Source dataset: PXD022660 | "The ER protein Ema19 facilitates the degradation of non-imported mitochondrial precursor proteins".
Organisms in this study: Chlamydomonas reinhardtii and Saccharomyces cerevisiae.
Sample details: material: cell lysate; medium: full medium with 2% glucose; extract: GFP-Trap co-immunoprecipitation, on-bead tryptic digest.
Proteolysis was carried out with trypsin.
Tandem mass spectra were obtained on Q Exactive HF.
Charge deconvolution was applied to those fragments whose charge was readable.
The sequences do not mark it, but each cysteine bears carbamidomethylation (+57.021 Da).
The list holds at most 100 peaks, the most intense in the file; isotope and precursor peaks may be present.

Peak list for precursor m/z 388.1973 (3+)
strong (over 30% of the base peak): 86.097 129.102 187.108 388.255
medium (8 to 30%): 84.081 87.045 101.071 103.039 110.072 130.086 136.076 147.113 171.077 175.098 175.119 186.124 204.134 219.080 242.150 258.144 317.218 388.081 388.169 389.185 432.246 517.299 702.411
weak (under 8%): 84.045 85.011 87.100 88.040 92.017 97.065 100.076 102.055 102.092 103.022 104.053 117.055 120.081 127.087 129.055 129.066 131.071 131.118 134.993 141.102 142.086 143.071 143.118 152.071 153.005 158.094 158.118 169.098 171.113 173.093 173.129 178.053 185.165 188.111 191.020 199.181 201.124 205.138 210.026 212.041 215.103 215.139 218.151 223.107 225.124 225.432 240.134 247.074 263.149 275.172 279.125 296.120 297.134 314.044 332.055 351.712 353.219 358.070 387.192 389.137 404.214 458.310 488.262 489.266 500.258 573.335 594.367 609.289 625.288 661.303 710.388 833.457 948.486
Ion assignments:
y1 +K 147.113
y3 +QE 404.214
y4 +L 517.299
y6 +GK 702.411
y6^2 351.712
y7 +M 833.457
y8 +D 948.486
b2 +DV 215.103
y1-H2O 129.102
y1-NH3 130.086
y2-H2O 258.144
a1 88.040
a2 187.108
imm E-H2O 84.045
imm K-NH3 84.081
imm L/I 86.097
imm Q 101.071
imm E 102.055
imm M 104.053
imm L/I M+1 87.100
a2 M+1 188.111
Suggested sequence: DVDMGKLQEK
How sure: 99%
Mods: none | Monoisotopic mass: 1161.5700 Da | Share of listed intensity explained: 43% | Bond coverage: 6 of 9 | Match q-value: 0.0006 | Protein: Nuclear segregation protein BFR1 (BFR1, P38934) | Residues: 267-276 | Species: Saccharomyces cerevisiae | Residues the ladder does not order: D1-V2, G5-K6, Q8-E9